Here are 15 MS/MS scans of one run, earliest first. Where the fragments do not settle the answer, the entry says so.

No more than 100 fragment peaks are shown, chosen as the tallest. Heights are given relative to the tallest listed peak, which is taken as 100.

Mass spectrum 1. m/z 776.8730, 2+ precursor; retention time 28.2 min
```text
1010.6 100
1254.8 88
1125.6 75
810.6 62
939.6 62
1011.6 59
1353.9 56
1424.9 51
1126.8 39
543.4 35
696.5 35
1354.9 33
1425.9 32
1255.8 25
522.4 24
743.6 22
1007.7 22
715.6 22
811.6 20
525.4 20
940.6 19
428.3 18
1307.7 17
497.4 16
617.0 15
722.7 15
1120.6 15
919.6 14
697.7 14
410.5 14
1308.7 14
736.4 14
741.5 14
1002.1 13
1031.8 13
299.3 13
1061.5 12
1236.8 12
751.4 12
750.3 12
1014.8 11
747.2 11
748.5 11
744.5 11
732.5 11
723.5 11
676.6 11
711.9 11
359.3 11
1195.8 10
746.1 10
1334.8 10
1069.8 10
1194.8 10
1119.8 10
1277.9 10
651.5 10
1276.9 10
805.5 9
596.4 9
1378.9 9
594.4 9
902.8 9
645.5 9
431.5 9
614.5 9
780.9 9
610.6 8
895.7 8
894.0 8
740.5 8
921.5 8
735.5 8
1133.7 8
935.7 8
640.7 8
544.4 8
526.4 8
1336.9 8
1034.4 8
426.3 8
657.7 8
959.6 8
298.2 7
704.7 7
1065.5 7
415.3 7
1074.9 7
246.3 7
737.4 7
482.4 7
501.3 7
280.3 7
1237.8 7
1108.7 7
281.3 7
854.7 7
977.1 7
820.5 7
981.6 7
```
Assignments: 246.3: y2; 299.3: b3; 359.3: y3; 410.5: b4-H2O; 428.3: b4; 522.4: y4; 525.4: b5-H2O; 543.4: b5; 544.4: b5 isotope; 596.4: b6-H2O; 614.5: b6; 696.5: y5; 697.7: y5 isotope; 743.6: b7; 744.5: b7 isotope; 810.6: y6; 811.6: y6 isotope; 921.5: y7-H2O; 939.6: y7; 940.6: y7 isotope; 1010.6: y8; 1011.6: y8 isotope; 1031.8: b9; 1108.7: y9-NH3; 1125.6: y9; 1126.8: y9 isotope; 1194.8: b10; 1254.8: y10; 1255.8: y10 isotope; 1307.7: b11; 1308.7: b11 isotope; 1353.9: y11; 1354.9: y11 isotope; 1378.9: b12; 1424.9: y12; 1425.9: y12 isotope
Leading candidate: KAVEDAENC[Propionamide]YLAR - highly likely, 90%
Modifications: propionamide on C9; Molecular formula: C65H105N19O23S; Error: -2.4 ppm; Order taken from the database: none

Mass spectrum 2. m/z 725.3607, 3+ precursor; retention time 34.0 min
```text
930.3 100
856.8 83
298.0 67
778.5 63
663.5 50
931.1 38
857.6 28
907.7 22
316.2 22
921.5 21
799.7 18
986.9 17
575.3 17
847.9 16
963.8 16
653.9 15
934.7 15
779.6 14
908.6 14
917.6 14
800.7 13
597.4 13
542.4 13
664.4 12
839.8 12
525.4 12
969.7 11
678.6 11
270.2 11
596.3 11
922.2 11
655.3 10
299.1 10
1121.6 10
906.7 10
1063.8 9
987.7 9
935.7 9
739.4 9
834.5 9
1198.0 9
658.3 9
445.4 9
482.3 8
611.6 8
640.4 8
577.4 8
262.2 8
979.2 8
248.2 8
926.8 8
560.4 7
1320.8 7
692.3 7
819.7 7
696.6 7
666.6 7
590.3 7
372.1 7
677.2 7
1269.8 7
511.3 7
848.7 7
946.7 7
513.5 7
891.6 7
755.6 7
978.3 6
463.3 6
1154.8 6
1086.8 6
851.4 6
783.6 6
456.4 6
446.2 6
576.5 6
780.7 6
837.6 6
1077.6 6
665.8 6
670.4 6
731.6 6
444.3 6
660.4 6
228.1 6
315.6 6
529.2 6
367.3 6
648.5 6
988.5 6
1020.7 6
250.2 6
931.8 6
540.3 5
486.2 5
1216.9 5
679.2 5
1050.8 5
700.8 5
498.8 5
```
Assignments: 248.2: y2; 316.2: b3; 445.4: y4-NH3 or b4-H2O; 463.3: b4; 560.4: b5-NH3; 577.4: b5; 653.9: y11^2; 658.3: y16^3; 663.5: y6; 664.4: y6 isotope; 778.5: y7; 779.6: y7 isotope; 799.7: y13^2; 851.4: b7-NH3; 856.8: y14^2; 906.7: y8; 907.7: b15^2; 930.3: y15^2; 986.9: y16^2; 1020.7: y9; 1121.6: y10; 1154.8: b9
Leading candidate: DSLFNYQK[Carbamidomethyl]TNKDSNTLTK - less likely, 35%; else DSLFNYQKTNK[Carbamidomethyl]DSNTLTK - less likely, 35%; else something unlisted - less likely, 30%
The doubt is over which residue is modified.

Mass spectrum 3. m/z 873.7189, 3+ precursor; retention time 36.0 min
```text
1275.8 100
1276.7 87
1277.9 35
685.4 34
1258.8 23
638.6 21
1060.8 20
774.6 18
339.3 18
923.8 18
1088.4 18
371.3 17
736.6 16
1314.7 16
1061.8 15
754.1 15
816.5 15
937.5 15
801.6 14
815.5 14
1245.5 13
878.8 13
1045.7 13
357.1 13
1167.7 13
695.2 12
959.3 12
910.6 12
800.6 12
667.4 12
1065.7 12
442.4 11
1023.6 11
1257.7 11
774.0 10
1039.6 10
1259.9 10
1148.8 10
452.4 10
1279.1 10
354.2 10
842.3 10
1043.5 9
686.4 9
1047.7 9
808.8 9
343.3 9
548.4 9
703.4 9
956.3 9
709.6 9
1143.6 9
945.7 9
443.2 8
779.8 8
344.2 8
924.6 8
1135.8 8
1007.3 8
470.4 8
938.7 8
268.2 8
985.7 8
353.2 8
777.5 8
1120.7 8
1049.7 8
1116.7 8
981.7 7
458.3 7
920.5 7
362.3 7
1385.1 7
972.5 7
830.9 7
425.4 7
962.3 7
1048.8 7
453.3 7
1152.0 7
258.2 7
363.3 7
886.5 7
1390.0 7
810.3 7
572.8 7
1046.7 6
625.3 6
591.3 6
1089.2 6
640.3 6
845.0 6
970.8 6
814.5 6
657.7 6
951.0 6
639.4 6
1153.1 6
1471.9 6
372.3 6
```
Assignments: 667.4: y5; 685.4: b7-H2O; 686.4: b7-H2O isotope; 703.4: b7; 736.6: y13^2; 779.8: y14^2; 815.5: y15^2; 845.0: y24^3; 923.8: y17^2; 959.3: y18^2; 972.5: b10-H2O; 1023.6: y19^2; 1043.5: b11-H2O; 1045.7: y9; 1046.7: y9 isotope; 1049.7: b21-H2O^2; 1088.4: y20^2; 1116.7: y10; 1152.0: y21^2; 1245.5: b13 or y11; 1471.9: y13
Leading candidate: SASAQEEASEASPEEAPGHSYESLR - almost certain, 99%
Modifications: none; Molecular formula: C107H163N31O46; Error: -0.8 ppm; Specificity: one end was not made by the enzyme; Order taken from the database: A2-A4, S9-E10, P13-E15, P17-S20, Y21-R25

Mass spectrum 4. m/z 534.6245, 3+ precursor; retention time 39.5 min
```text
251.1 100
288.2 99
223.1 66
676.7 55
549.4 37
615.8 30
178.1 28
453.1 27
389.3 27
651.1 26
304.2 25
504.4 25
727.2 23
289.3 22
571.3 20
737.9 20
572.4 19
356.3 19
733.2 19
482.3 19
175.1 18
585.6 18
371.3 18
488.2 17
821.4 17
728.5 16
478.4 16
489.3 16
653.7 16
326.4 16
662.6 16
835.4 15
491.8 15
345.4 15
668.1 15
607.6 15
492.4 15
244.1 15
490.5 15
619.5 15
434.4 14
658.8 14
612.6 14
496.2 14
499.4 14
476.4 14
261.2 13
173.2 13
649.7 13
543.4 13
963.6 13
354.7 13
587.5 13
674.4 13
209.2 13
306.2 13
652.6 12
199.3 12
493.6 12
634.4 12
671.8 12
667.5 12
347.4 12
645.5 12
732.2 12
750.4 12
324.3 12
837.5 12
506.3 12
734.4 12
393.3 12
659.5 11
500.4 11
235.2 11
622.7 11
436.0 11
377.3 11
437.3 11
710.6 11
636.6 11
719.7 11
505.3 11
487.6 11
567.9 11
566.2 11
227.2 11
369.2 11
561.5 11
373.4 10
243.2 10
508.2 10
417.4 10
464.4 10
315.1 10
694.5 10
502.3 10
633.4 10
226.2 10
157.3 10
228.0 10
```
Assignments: 223.1: a2; 251.1: b2; 261.2: y2; 389.3: y3; 482.3: b10^2; 492.4: b5; 549.4: b6; 607.6: b12^2; 612.6: y11^2; 676.7: y13^2; 710.6: y6; 728.5: b14^2; 733.2: y14^2; 963.6: b10
Leading candidate: HLAGLGLTEAIDKNK with a sodium ion in place of a proton (+21.982 Da); the site is not settled - highly likely, 90%

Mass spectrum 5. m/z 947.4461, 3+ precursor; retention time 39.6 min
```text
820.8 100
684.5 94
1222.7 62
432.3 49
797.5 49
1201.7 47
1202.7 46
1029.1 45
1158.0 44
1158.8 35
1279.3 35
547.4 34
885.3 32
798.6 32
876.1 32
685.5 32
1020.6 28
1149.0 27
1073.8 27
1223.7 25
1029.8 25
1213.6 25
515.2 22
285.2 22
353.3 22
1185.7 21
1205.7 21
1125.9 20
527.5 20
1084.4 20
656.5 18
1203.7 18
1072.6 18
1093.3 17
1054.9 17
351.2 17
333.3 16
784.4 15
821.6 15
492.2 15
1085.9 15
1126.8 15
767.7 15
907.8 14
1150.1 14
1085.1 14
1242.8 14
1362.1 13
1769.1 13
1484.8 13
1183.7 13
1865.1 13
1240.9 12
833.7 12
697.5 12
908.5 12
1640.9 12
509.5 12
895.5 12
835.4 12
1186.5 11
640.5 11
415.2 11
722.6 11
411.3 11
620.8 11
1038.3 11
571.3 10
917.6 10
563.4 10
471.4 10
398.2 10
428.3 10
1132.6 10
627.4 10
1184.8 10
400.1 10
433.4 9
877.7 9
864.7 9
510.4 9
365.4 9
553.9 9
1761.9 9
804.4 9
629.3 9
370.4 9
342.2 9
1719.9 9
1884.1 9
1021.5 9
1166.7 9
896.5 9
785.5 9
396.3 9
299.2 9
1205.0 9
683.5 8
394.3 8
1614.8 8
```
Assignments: 285.2: b3; 333.3: y3; 370.4: a4; 398.2: b4; 432.3: y4; 433.4: y4 isotope; 527.5: b5; 547.4: y5; 656.5: b6; 684.5: y6; 685.5: y6 isotope; 784.4: b7; 785.5: b7 isotope; 797.5: y7; 798.6: y7 isotope; 820.8: y14^2; 876.1: y15-H2O^2; 885.3: y15^2; 1029.1: y17^2; 1072.6: b9; 1093.3: y18^2; 1158.0: y19^2; 1183.7: b10-H2O; 1184.8: b10-H2O isotope; 1201.7: b10; 1205.0: b20^2; 1240.9: y11; 1769.1: y15
Leading candidate: VGQLEEQC[Carbamidomethyl]QEPC[Propionamide]QDTVKIHDVTGR - more likely than not, 70%; else something unlisted - less likely, 30%

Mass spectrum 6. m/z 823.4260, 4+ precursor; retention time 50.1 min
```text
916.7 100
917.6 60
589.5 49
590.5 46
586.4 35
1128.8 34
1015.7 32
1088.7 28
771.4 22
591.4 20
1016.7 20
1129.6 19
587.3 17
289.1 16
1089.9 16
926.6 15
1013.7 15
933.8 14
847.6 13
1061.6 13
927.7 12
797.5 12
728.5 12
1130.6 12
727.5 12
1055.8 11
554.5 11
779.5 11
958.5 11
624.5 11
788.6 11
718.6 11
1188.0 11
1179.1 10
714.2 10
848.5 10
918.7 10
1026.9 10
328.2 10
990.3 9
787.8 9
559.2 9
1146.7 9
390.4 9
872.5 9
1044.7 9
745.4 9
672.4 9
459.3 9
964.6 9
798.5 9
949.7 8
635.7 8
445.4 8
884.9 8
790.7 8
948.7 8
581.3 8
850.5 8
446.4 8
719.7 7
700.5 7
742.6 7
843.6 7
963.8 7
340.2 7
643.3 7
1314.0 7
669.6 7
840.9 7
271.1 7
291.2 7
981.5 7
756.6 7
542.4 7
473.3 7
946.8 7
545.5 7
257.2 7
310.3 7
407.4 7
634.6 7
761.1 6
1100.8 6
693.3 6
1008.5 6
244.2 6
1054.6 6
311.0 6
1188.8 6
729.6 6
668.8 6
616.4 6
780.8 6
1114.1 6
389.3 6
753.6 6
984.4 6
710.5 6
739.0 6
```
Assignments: 389.3: y3; 407.4: b7^2; 459.3: b4; 589.5: y5; 624.5: b17^3; 700.5: y6-H2O; 714.2: b13^2; 718.6: y6; 916.7: y8; 917.6: y8 isotope; 926.6: b8; 1013.7: b9; 1015.7: y9; 1016.7: y9 isotope; 1128.8: b10; 1129.6: b10 isotope
Leading candidate: AVC[Carbamidomethyl]QKPEISN[Deamidated]GKLSVEKDQYVTPETVTIR - more likely than not, 80%; else AVC[Carbamidomethyl]QKPEISNGKLSVEKDQ[Deamidated]YVTPETVTIR - less likely, 15%
The doubt is over which residue is modified.

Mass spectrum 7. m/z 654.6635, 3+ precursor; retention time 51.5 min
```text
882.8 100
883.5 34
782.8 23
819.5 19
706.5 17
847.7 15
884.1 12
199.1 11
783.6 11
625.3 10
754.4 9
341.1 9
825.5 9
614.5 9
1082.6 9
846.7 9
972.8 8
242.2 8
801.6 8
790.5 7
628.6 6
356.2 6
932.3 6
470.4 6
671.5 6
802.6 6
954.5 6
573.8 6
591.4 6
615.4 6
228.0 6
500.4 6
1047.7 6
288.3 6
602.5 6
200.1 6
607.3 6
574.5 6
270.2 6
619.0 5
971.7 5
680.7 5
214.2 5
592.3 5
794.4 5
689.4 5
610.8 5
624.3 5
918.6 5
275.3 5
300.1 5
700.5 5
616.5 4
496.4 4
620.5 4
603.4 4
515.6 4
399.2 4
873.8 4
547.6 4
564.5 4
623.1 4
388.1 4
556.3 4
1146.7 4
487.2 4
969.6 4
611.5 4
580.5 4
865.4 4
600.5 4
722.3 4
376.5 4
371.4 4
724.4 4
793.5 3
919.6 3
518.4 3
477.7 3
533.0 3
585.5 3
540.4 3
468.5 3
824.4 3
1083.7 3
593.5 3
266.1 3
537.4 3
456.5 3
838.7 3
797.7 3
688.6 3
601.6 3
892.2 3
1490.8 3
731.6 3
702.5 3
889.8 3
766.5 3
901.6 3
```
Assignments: 199.1: b2; 242.2: a3; 270.2: b3; 275.3: y2; 399.2: b4; 556.3: y5-H2O; 782.8: y15^2; 801.6: y7; 846.7: y16^2; 882.8: y17^2
Leading candidate: VVAEGFDSAN[Deamidated]GINISPDKK - highly likely, 90%; else VVAEGFDSANGIN[Deamidated]ISPDKK - less likely, 5%
The doubt is over which residue is modified.
Modifications: deamidation on N10; Molecular formula: C85H136N22O31; Error: -2.8 ppm; Order taken from the database: G5-I12, N13-D17

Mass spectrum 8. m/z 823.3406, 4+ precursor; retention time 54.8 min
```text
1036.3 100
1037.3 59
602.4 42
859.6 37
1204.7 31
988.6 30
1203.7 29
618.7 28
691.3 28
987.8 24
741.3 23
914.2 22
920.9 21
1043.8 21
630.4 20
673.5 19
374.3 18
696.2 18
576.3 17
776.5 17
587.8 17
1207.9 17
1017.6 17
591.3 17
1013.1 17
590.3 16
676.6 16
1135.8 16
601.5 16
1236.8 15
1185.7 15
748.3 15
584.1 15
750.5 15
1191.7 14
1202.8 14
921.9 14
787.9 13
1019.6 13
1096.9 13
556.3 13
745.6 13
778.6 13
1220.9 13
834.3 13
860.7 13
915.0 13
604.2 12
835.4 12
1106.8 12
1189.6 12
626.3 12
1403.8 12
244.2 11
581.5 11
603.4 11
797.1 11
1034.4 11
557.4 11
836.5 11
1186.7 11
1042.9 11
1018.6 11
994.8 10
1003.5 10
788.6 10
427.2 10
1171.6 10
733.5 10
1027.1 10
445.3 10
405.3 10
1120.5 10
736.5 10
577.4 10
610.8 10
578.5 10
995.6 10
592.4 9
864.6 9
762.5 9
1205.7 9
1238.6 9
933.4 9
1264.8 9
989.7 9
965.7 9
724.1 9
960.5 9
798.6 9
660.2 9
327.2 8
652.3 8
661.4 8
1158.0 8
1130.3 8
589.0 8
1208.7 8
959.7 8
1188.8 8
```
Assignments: 427.2: b4-H2O; 445.3: b4; 576.3: y5; 610.8: b10^2; 798.6: y13^2; 864.6: y7; 1034.4: b9; 1036.3: y17^2; 1207.9: y20^2
Leading candidate: QQSTC[Propionamide]KETGWPFC[Carbamidomethyl]ADEDWGEKC[Carbamidomethyl]PSGC[Carbamidomethyl]R - more likely than not, 70%; else something unlisted - less likely, 30%

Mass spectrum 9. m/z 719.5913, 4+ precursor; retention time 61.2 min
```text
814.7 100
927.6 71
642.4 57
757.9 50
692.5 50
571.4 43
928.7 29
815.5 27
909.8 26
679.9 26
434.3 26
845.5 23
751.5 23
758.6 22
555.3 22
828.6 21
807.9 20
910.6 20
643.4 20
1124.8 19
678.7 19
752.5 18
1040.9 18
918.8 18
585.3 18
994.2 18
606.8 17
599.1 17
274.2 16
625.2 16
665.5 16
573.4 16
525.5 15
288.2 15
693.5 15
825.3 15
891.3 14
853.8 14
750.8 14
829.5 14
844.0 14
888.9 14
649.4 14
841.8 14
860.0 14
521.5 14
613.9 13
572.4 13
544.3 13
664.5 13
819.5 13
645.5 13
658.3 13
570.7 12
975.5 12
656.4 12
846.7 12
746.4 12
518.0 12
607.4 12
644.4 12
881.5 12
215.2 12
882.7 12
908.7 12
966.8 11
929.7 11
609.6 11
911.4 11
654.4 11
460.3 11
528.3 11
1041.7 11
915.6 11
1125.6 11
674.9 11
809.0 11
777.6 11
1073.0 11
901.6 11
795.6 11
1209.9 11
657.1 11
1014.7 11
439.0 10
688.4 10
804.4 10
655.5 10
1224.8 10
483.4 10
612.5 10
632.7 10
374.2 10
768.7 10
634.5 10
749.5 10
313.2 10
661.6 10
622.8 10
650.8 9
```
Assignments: no ion series assigned
Leading candidate: not identified

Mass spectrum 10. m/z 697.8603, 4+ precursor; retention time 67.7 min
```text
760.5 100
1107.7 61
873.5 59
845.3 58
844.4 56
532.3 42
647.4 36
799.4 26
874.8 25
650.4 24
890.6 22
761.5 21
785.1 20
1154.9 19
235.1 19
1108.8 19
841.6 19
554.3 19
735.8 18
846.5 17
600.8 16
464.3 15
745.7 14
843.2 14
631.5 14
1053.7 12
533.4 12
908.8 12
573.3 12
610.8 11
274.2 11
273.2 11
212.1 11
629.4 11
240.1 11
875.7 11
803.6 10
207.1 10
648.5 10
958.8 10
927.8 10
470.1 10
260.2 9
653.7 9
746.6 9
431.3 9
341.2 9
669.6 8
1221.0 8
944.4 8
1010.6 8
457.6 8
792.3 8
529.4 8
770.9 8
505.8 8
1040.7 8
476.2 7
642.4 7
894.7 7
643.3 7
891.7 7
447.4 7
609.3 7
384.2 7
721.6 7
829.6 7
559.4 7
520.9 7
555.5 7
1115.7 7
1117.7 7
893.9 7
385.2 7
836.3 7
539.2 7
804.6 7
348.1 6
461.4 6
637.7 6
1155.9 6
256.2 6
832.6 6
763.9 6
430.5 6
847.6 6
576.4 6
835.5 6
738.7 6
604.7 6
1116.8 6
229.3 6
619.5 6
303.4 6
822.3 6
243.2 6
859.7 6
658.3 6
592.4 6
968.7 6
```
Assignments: no ion series assigned
Leading candidate: no confident match

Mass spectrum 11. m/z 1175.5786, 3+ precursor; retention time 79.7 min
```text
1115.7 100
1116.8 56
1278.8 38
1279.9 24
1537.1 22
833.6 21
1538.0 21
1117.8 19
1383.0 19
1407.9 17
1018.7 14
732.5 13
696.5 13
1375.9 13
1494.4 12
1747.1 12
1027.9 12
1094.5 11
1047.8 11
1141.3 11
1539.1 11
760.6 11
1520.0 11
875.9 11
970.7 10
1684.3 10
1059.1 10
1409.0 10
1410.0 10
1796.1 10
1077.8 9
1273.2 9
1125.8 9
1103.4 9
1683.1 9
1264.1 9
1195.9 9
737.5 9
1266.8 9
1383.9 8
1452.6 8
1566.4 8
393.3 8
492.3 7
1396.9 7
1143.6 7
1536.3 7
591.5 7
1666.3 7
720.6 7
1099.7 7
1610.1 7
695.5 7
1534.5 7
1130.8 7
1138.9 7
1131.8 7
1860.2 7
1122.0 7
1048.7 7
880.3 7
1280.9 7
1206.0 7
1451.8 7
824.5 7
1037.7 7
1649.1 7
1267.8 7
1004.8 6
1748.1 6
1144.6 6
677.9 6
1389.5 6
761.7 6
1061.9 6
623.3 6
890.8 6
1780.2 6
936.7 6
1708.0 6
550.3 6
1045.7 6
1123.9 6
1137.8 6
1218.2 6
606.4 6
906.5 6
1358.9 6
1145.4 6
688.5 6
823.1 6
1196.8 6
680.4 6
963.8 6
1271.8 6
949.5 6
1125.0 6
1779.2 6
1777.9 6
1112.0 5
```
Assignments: 393.3: y3; 591.5: y5; 606.4: b5-NH3; 623.3: b5; 732.5: a6; 760.6: b6; 761.7: b6 isotope; 833.6: y7; 970.7: b8; 1018.7: y9; 1099.7: b9-H2O; 1115.7: y10; 1116.8: y10 isotope; 1195.9: y21-H2O^2; 1206.0: b20^2; 1278.8: y11; 1279.9: y11 isotope; 1375.9: b11; 1407.9: y12; 1409.0: y12 isotope; 1451.8: y25^2; 1520.0: y13-NH3; 1537.1: y13; 1538.0: y13 isotope; 1649.1: b14
Leading candidate: FSQM[Oxidation]LHPIFEEASN[Deamidated]VIKEEYPNANQVVFAR - about even, 45%; else FSQM[Oxidation]LHPIFEEASNVIKEEYPNANQVVFAR with an M+1 precursor - less likely, 30%; else something unlisted - less likely, 25%

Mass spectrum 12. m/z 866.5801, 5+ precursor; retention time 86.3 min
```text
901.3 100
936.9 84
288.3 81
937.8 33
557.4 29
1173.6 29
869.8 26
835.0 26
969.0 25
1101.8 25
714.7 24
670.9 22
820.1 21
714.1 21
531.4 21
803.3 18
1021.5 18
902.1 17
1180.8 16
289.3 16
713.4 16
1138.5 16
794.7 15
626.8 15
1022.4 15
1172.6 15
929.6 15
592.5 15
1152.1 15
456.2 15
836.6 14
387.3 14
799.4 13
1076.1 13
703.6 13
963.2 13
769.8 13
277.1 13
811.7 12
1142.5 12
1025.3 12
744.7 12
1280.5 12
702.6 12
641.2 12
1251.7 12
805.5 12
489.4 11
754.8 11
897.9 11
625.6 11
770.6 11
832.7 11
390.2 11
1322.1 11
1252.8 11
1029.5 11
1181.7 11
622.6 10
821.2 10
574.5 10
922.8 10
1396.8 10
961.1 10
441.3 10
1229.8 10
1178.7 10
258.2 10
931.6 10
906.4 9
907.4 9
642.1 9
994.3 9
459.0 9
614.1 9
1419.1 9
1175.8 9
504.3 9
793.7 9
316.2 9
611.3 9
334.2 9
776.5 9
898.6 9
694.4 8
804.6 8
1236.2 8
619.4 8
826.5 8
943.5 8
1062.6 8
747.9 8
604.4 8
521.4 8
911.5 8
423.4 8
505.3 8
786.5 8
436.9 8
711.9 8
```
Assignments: 288.3: b3; 387.3: b4; 423.4: b8^2; 531.4: y4
Leading candidate: SVTVVEDDDDEDGDDLLHHHHGSHAGSSSGDPAEYNLRSR with an M+1 precursor - more likely than not, 65%; else SVTVVEDDDDEDGDDLLHHHHGSHAGSSSGDPAEYN[Deamidated]LRSR - less likely, 5%; else something unlisted - less likely, 30%
Deamidation and a 13C precursor both add about 1 Da.

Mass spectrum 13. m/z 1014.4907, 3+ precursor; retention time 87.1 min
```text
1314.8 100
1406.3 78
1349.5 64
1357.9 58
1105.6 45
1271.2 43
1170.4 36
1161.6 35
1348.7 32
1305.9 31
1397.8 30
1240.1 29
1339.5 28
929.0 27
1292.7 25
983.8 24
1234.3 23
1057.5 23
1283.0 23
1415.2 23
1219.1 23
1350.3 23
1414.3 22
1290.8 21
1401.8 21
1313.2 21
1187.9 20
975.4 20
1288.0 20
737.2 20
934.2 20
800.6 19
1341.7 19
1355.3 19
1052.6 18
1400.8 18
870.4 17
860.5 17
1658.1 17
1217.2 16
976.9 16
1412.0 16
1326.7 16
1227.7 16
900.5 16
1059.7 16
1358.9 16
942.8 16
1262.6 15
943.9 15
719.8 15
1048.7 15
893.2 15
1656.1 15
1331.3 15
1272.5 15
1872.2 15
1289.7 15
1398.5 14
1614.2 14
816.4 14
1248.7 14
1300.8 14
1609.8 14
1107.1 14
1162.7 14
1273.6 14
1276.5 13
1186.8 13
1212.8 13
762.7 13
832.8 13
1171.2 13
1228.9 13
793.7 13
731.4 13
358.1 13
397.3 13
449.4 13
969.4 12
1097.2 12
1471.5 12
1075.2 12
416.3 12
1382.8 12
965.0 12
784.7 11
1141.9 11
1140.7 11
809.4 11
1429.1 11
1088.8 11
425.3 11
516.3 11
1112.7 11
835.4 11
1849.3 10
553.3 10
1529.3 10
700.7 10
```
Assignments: 700.7: b13^2; 1105.6: y19^2; 1140.7: b20^2; 1170.4: y10; 1271.2: y11; 1290.8: b23^2; 1348.7: y24-H2O^2; 1355.3: b24^2; 1357.9: y24^2; 1414.3: y25^2
Leading candidate: TIISSSNENLVQNLKETLQETAQETVN + a calcium ion in place of two protons (+37.947 Da) (site open) - highly likely, 90%

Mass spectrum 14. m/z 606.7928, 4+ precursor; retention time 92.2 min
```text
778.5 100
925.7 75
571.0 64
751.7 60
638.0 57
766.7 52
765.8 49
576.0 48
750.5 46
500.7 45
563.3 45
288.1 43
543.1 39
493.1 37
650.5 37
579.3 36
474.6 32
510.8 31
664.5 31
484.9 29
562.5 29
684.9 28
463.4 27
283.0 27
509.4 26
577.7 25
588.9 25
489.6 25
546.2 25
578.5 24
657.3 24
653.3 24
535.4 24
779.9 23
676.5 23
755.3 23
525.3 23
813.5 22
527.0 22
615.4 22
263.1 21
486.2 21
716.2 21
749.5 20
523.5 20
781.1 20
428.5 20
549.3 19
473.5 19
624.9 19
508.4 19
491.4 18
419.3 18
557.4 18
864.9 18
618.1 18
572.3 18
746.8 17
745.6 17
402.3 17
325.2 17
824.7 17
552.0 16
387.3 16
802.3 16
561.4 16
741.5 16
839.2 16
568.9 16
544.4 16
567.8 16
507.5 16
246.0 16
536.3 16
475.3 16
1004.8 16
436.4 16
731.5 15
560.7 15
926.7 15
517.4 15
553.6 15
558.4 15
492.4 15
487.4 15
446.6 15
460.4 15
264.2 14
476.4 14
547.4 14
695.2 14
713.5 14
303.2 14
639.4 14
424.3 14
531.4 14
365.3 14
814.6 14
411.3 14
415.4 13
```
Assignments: 288.1: b3; 402.3: b5; 549.3: b6; 576.0: y9^2; 615.4: y5; 638.0: b13^2; 716.2: y11^2; 750.5: b15^2; 751.7: y12^2; 778.5: y6; 925.7: y7; 926.7: y7 isotope
Leading candidate: TADGGFM[Oxidation]AVGALEPQFYELLIK + a calcium ion in place of two protons (+37.947 Da) (site open) - highly likely, 90%

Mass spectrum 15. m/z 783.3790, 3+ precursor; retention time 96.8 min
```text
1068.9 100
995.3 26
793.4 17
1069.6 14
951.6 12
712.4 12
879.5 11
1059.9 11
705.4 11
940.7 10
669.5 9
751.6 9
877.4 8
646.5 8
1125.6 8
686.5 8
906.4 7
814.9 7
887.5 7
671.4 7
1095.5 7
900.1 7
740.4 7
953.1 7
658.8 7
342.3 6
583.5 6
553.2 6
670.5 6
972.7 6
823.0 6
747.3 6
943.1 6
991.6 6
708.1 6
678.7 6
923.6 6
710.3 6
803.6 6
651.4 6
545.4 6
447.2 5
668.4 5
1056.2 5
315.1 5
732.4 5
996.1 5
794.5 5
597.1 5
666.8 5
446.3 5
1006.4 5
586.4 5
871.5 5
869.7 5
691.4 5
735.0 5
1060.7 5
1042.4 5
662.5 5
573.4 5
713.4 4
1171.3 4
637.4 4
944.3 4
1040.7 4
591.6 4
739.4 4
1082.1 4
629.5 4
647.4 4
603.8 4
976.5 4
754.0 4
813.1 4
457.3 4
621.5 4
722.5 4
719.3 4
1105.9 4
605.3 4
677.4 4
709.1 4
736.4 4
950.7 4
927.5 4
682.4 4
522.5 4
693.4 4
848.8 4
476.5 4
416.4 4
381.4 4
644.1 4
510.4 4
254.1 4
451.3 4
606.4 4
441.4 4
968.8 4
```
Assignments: 447.2: b4; 646.5: y6; 647.4: y6 isotope; 669.5: b12^2; 793.4: y7; 794.5: y7 isotope; 879.5: y15^2; 940.7: y8; 951.6: y17^2; 995.3: y18^2; 1059.9: y19-H2O^2 or y19-NH3^2; 1068.9: y19^2
Leading candidate: VIFSGSLDFFSDAFFNSAVQK with a sodium ion in place of a proton (+21.982 Da) (unlocalised) - about even, 40%; else something unlisted - about even, 60%

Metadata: Species sampled: Ovis aries. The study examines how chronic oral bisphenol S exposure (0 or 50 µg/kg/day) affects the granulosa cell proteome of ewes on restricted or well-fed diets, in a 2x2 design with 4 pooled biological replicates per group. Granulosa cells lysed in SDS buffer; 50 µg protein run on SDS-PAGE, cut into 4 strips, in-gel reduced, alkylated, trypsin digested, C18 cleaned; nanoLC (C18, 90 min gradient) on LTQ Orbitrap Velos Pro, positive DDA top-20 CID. Sample details: strain: Ile-de-France; material: granulosa cells from preovulatory follicles; fraction: gel band 3. The proteins underwent trypsin digestion. For these measurements the instrument was LTQ Orbitrap Velos. The fragment scans are low resolution (about ±0.5 m/z).